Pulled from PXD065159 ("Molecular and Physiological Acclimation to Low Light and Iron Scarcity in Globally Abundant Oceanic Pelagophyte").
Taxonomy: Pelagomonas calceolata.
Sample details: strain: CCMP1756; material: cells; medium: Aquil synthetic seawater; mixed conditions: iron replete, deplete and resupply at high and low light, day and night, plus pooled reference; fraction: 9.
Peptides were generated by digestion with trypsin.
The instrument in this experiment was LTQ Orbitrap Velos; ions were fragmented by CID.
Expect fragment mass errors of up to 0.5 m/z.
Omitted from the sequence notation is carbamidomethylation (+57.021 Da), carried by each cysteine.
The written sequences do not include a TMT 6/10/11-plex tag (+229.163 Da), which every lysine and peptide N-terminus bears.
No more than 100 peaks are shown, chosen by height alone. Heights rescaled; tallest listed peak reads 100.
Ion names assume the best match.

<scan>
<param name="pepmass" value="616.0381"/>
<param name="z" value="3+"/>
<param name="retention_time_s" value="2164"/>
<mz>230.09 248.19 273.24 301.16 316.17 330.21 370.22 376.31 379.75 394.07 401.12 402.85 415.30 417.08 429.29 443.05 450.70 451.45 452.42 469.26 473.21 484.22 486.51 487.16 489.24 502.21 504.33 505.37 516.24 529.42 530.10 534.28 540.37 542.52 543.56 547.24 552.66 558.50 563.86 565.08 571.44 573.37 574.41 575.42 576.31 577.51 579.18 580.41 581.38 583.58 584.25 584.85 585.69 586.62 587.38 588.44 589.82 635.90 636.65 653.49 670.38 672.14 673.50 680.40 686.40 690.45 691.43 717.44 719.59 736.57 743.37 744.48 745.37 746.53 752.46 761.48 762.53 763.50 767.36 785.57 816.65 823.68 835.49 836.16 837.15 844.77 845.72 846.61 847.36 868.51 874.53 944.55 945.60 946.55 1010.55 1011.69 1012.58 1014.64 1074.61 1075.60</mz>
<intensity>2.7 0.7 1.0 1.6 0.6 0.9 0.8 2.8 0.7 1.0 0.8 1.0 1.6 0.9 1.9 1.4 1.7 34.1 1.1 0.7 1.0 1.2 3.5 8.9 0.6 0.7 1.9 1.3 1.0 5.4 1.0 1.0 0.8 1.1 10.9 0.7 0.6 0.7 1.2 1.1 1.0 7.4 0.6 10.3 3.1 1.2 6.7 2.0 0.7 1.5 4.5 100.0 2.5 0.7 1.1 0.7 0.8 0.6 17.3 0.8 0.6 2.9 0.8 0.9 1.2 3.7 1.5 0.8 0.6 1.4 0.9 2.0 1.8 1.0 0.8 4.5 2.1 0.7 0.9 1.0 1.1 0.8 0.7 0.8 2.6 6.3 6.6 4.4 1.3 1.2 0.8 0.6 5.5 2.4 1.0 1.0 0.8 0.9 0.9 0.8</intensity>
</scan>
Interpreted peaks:
376.31 → y1
575.42 → y3
690.45 → y4
761.48 → y5
945.60 → y7
451.45 → b4^2
487.16 → b5^2
543.56 → b6^2
579.18 → b7^2
636.65 → b8^2
672.14 → b9^2
744.48 → y5-NH3
576.31 → y3 isotope
691.43 → y4 isotope
762.53 → y5 isotope
946.55 → y7 isotope
Proposed peptides:
  AKQDAIADAQK (prob. 99%)
Chemical formula: C72[13C]12H143N18[15N]3O24 | Bonds covered: 7 of 10 | Precursor neutral mass: 1845.092 Da